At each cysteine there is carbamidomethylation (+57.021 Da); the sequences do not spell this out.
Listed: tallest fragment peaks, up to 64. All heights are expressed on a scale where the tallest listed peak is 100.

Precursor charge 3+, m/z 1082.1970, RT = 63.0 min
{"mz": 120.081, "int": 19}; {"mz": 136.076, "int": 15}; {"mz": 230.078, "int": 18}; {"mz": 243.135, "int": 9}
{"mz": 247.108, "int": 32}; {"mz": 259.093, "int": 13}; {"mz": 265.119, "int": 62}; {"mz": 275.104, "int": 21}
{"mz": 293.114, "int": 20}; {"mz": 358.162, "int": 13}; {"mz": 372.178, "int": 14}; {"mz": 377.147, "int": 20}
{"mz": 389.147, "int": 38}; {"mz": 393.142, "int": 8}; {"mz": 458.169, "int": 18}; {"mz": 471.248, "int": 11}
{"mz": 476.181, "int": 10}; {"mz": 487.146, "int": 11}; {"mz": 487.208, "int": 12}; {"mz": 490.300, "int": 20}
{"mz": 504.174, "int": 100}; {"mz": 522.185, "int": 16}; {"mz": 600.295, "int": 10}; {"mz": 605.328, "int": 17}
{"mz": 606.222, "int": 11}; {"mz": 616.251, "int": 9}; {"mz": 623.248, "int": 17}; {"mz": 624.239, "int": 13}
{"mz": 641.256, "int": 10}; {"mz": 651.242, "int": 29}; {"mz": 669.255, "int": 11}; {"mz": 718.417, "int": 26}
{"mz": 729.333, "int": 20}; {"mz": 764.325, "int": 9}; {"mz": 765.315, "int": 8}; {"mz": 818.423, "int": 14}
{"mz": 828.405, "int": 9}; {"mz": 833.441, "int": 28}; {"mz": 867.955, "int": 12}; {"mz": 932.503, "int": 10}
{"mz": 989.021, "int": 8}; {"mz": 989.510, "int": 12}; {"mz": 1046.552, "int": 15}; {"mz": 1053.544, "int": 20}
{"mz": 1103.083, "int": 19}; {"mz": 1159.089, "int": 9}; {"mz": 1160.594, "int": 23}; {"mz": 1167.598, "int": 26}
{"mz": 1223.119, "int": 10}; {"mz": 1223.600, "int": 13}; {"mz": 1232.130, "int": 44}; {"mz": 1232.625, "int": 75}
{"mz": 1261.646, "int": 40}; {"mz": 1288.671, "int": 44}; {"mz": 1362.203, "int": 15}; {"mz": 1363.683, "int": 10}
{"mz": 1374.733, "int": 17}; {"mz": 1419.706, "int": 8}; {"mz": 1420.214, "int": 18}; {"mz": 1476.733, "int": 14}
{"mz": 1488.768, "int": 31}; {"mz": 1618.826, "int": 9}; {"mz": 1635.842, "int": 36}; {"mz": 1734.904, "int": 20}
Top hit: EYNDFLEEVEEIVFNLTNNVDLDNTKK
Confidence: 99%
Mods: none
Precursor mass error: +7.2 ppm
Share of listed intensity explained: 86%
Backbone bonds with an ion: 21 of 26
Organism: Homo sapiens
Observed mass: 3243.569 Da
Stretches of unproven order: E1-Y2, E11-I12, N24-K27
Peak identities: 120.081 = imm. F | 136.076 = imm. Y | 230.078 = internal ND | 243.135 = internal LE | 259.093 = internal EE | 265.119 = a2+ | 275.104 = b2-H2O+ | 293.114 = b2+ | 358.162 = internal EEV | 372.178 = internal LEE | 377.147 = internal NDF | 389.147 = b3-H2O+ | 393.142 = internal YND | 471.248 = internal LEEV | 487.208 = internal EEVE | 490.300 = y4+ | 504.174 = b4-H2O+ | 522.185 = b4+ | 605.328 = y5+ | 641.256 = a5+ | 651.242 = b5-H2O+ | 669.255 = b5+ | 718.417 = y6+ | 764.325 = b6-H2O+ | 765.315 = b6-NH3+ | 818.423 = y14++ | 833.441 = y7+ | 867.955 = y15++ | 932.503 = y8+ | 989.021 = y17++ | 1046.552 = y9+ | 1053.544 = y18++ | 1103.083 = y19++ | 1159.089 = y20-NH3++ | 1160.594 = y10+ | 1167.598 = y20++ | 1223.119 = y21-H2O++ | 1223.600 = y21-NH3++ | 1232.130 = y21++ | 1232.625 = y21++ M+1 | 1261.646 = y11+ | 1288.671 = y22++ | 1362.203 = y23++ | 1374.733 = y12+ | 1419.706 = y24++ | 1420.214 = y24++ M+1 | 1476.733 = y25++ | 1488.768 = y13+ | 1618.826 = y14-NH3+ | 1635.842 = y14+ | 1734.904 = y15+

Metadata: This sample is of Homo sapiens origin. The peptides come from proteins digested with trypsin. Peptide fragmentation: HCD.